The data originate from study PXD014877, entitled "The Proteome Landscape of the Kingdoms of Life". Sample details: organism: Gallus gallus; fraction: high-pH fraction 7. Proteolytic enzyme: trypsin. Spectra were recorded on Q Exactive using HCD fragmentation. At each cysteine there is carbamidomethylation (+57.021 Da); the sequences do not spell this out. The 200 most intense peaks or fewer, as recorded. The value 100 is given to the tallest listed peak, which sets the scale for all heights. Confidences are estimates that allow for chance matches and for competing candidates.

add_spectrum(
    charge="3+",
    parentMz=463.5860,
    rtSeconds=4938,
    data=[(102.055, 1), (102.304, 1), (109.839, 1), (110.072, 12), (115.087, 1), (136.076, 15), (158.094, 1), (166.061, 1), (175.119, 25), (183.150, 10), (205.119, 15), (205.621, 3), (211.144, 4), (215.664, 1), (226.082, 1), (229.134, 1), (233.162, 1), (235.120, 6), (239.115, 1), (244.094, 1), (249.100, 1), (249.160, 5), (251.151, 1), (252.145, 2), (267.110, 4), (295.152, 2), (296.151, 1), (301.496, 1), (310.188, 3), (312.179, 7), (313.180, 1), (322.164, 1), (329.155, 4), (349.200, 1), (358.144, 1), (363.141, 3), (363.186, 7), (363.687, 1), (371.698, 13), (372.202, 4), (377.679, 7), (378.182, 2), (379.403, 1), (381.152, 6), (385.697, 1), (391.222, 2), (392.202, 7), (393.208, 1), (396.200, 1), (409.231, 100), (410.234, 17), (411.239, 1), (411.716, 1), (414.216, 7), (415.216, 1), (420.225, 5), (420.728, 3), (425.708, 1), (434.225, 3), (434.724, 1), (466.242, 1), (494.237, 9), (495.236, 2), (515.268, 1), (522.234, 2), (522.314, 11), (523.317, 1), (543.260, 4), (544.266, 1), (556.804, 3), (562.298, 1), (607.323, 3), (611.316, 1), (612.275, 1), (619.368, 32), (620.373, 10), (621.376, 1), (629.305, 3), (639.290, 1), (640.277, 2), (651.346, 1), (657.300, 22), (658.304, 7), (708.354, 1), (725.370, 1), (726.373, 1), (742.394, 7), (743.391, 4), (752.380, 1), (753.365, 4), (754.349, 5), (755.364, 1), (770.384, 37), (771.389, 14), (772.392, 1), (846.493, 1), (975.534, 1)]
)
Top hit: YLHENLPLPHR
Posterior probability: 99%
PTMs: none; Molecular formula: C64H97N19O16; Error: +0.1 ppm; From protein: Delta-1-pyrroline-5-carboxylate synthase (ALDH18A1, A0A8V0X9K4); Taxon: Gallus gallus
Peak annotations:
imm. E: 102.06
imm. H: 110.07
imm. Y: 136.08
y1-NH3+: 158.09
y1+: 175.12
internal LP-CO: 183.15
y3++: 205.12
y3++ isotope: 205.62
internal LP: 211.14
internal EN-H2O: 226.08
internal PH: 235.12
internal HE-CO: 239.12
internal EN: 244.09
internal HE-H2O: 249.10
a2+: 249.16
internal LH: 251.15
internal HE: 267.11
y2-NH3+: 295.15
y5++: 310.19
y2+: 312.18
y2+ isotope: 313.18
b5++: 329.16
internal HEN-H2O: 363.14
internal HEN: 381.15
b6++: 385.70
y3-H2O+: 391.22
y3-NH3+: 392.20
y3-NH3+ isotope: 393.21
b3-H2O+: 396.20
y3+: 409.23
y3+ isotope: 410.23
y3+ 2nd isotope: 411.24
b3+: 414.22
b3+ isotope: 415.22
b7-NH3++: 425.71
b7++: 434.23
b7++ isotope: 434.72
internal LHEN: 494.24
internal LHEN isotope: 495.24
y4+: 522.31
y4+ isotope: 523.32
b4+: 543.26
b4+ isotope: 544.27
y9++: 556.80
y5+: 619.37
y5+ isotope: 620.37
y5+ 2nd isotope: 621.38
a5+: 629.31
b5-H2O+: 639.29
b5-NH3+: 640.28
b5+: 657.30
b5+ isotope: 658.30
a6+: 742.39
a6+ isotope: 743.39
b6-H2O+: 752.38
b6-NH3+: 753.37
b6+: 770.38
b6+ isotope: 771.39
b6+ 2nd isotope: 772.39
y7+: 846.49
y8+: 975.53